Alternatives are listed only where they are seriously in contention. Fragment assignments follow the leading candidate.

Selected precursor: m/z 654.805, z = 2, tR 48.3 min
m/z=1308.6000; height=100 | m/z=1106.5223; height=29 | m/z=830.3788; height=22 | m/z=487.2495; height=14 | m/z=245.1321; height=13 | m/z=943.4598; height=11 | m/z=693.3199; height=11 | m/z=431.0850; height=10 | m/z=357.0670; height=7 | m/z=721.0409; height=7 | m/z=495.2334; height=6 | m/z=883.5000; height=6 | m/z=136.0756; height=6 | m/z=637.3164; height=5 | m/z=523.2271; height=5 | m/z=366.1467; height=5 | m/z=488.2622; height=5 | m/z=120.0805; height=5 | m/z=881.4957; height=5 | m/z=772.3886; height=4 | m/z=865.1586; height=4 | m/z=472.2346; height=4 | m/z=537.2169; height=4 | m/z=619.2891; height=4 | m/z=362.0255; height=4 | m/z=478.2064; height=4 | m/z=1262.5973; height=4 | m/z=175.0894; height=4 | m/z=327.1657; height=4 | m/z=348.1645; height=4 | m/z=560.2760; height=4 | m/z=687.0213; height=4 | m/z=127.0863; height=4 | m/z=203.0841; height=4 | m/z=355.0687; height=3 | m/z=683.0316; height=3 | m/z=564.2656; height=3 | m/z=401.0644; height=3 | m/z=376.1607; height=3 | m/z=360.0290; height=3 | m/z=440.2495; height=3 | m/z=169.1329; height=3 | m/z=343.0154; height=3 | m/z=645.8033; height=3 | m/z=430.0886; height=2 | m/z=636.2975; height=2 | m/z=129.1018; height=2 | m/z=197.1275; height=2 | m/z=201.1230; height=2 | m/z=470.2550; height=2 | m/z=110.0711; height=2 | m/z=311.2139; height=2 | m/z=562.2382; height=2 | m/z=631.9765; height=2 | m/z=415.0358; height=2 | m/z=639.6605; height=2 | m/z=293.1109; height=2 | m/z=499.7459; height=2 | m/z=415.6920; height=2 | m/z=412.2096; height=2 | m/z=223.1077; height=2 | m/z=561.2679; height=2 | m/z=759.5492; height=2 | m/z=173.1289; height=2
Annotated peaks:
- y4, 537.2169
- y5 +R, 693.3199
- y6 +H, 830.3788
- y6(2+), 415.6920
- y7 +L, 943.4598
- y7(2+), 472.2346
- y8 +Y, 1106.5223
- y9(2+) +M, 619.2891
- b2 +AM, 203.0841
- b3 +Y, 366.1467
- b6 +LHR, 772.3886
- b8(2+) +PE, 499.7459
- b9(2+) +E, 564.2656
- y2-18, 293.1109
- a2, 175.0894
- prec-18(2+), 645.8033
- prec, 1308.6000
- H immonium, 110.0711
- Y immonium, 136.0756
Top hit: AMYLHRPEEY - 0.99
Theoretical neutral mass: 1307.5969 Da; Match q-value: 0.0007; Protein match: Ubiquitin-conjugating enzyme E2 H (UBE2H, P62256); Taxon: Homo sapiens; Order taken from the database: P7-E8

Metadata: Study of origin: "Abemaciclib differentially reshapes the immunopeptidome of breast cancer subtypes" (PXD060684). The sample was obtained from Homo sapiens. MHC-I associated peptides dried, solubilized in 5% ACN/4% formic acid, separated on 25 cm Aurora C18 column with 106-min gradient on Vanquish Neo UHPLC; Orbitrap Ascend, DDA with HCD 27%. Recorded for this sample: strain: CAMA-1; material: cell line; health: breast adenocarcinoma (HR+); treatment: abemaciclib. Take into account that no protease digestion was applied to these peptides. Spectrometer: LTQ FT.